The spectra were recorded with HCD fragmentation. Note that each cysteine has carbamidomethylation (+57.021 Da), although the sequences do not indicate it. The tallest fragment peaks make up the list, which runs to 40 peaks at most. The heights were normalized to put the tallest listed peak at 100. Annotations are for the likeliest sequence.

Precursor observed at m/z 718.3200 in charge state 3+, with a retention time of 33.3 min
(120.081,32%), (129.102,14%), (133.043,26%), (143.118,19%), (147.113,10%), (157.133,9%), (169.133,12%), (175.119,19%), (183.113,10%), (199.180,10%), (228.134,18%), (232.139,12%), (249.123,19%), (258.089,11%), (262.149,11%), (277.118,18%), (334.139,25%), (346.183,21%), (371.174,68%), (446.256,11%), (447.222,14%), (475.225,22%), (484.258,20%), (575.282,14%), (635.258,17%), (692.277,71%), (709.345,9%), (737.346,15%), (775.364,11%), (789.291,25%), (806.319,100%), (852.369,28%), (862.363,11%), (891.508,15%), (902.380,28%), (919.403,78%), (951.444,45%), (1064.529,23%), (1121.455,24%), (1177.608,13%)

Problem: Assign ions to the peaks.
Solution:
mz,ion
175.119,y1 +R
232.139,y2 +G
346.183,y3 +N
475.225,y4 +E
635.258,y5 +C
692.277,y6 +G
806.319,y7 +N
919.403,y8 +L
277.118,b2 +FE
334.139,b3 +G
447.222,b4 +L
575.282,b5 +Q
775.364,b7 +AE
1121.455,b10 +ECG
789.291,y7-17
902.380,y8-17
249.123,a2
228.134,internal LN
120.081,imm F
133.043,imm C(cam)

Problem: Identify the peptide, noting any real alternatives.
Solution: FEGLQAEECGILNGCENGR
Estimated confidence: firm, 99%